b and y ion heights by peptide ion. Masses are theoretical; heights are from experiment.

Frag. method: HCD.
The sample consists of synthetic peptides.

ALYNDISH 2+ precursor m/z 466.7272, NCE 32
156.077 76 y1
185.128 32 b2
243.109 100 y2
356.193 22 y3
374.667 3 y6^2+
431.209 1 y7^2+
471.220 26 y4
585.263 52 y5
748.326 66 y6
861.410 3 y7

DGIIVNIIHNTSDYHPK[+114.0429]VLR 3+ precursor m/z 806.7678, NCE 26
175.119 11 y1
286.140 62 b3
399.224 38 b4
432.264 9 y6^2+
498.292 11 b5
513.796 25 y7^2+
722.371 26 y11^2+
725.419 12 b7
726.462 80 y5
790.900 69 y12^2+
846.921 16 b15^2+
847.442 83 y13^2+
863.521 10 y6
903.984 30 y14^2+
961.006 100 y15^2+
975.562 11 b9
1010.540 91 y16^2+
1026.584 12 y7
1067.082 72 y17^2+
1392.712 24 b13
1443.734 10 y11

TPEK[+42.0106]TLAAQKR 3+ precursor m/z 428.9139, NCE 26
175.119 9 y1
199.108 12 b2
251.658 12 y4^2+
287.177 19 y5^2+
300.155 6 b5^2+
303.214 9 y2
343.719 6 y6^2+
394.243 12 y7^2+
431.272 22 y3
479.296 28 y8^2+
498.256 16 b4
502.310 50 y4
543.817 50 y9^2+
573.347 53 y5
592.343 100 y10^2+
599.304 25 b5
686.431 9 y6
712.388 6 b6
783.425 3 b7
787.478 16 y7
957.584 3 y8

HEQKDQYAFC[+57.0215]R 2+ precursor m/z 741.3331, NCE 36
175.119 17 y1
267.109 100 b2
335.150 10 y2
395.167 9 b3
482.218 17 y3
523.262 6 b4
544.253 9 y8^2+
553.255 27 y4
638.289 5 b5
716.318 33 y5
766.348 2 b6
844.377 84 y6
929.411 3 b7
959.404 70 y7
1087.499 48 y8
1147.517 2 b9
1215.557 74 y9
1344.600 33 y10

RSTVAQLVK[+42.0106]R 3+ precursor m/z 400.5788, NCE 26
175.119 25 y1
222.650 11 y3^2+
258.150 14 b5^2+
279.192 7 y4^2+
345.188 24 b3
345.224 36 y2
444.257 55 b4
444.293 70 y3
515.294 78 b5
557.377 100 y4
643.352 70 b6
685.436 32 y5
756.436 19 b7

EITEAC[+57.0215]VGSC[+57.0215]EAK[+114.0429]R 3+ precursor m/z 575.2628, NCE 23
175.119 4 y1
243.134 11 b2
344.182 2 b3
389.187 5 y5^2+
417.257 3 y2
432.703 6 y6^2+
461.214 22 y7^2+
473.224 1 b4
488.294 8 y3
510.748 14 y8^2+
544.261 1 b5
590.763 40 y9^2+
617.337 6 y4
626.282 80 y10^2+
690.803 39 y11^2+
704.292 2 b6
741.327 100 y12^2+
777.367 9 y5
797.869 2 y13^2+
864.399 6 y6
921.421 28 y7
1020.489 7 y8
1180.520 2 y9
1251.557 1 y10
1307.524 1 b12

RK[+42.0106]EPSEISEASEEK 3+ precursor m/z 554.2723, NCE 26
147.113 2 y1
276.155 5 y2
277.158 5 b4^2+
320.674 5 b5^2+
327.214 1 b2
385.196 7 b6^2+
390.175 7 y7^2+
405.198 2 y3
441.738 8 b7^2+
446.717 7 y8^2+
456.257 22 b3
485.254 12 b8^2+
492.230 12 y4
553.309 5 b4
563.267 30 y5
585.293 2 b10^2+
603.280 3 y11^2+
640.341 13 b5
692.310 26 y6
769.384 100 b6
779.342 91 y7
882.468 15 b7
892.426 20 y8
969.500 2 b8
1021.468 5 y9

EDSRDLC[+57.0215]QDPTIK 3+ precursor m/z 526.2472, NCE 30
147.113 14 y1
229.652 9 y4^2+
245.077 1 b2
260.197 12 y2
351.195 2 y6^2+
361.245 7 y3
431.210 9 y7^2+
458.297 100 y4
573.324 34 y5
603.237 5 b5
666.832 21 y11^2+
701.383 43 y6
716.321 15 b6
724.346 12 y12^2+
861.413 22 y7
876.352 8 b7
1004.410 1 b8

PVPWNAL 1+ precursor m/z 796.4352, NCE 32
197.128 13 b2
203.139 2 y2
294.181 6 b3
317.182 10 y3
480.261 4 b4
503.261 8 y4
594.303 3 b5
600.314 100 y5
665.341 5 b6
699.382 6 y6

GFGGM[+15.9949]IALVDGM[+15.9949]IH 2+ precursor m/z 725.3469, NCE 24
156.077 15 y1
205.097 7 b2
269.161 7 y2
466.175 22 b5
473.218 22 y4
566.280 10 y10^2+
579.260 29 b6
588.245 61 y5
594.791 5 y11^2+
623.302 17 y12^2+
650.297 27 b7
687.313 66 y6
696.836 5 y13^2+
763.381 20 b8
800.397 66 y7
862.449 22 b9
871.434 100 y8
977.476 7 b10
984.518 37 y9
1131.554 5 y10
1245.597 15 y12
1294.617 7 b13

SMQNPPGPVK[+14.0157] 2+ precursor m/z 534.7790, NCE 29
161.128 3 y1
219.080 11 b2
304.692 12 y6^2+
347.138 10 b3
357.250 3 y3
414.271 5 y4
425.743 5 y8^2+
461.181 8 b4
511.324 20 y5
608.377 100 y6
722.420 38 y7
850.478 19 y8

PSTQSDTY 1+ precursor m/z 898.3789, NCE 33
185.092 42 b2
283.129 23 y2
286.140 45 b3
414.198 75 b4
501.230 25 b5
613.246 28 y5
616.257 100 b6
717.305 37 b7